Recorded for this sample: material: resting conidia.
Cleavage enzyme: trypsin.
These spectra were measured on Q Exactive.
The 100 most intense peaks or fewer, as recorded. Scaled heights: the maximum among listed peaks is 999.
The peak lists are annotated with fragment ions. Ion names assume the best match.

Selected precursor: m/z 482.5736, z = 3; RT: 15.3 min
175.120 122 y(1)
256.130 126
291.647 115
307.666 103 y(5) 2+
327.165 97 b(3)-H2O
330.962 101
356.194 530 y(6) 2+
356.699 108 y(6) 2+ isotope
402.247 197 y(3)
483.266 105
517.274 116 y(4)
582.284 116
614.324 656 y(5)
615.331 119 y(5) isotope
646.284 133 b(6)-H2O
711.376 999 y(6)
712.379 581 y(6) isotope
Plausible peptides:
* EKSTM[Oxidation]AAPPDNLR [probable]
Mods: oxidation on M5
Mass error: +0.7 ppm
Bonds covered: 5 of 12
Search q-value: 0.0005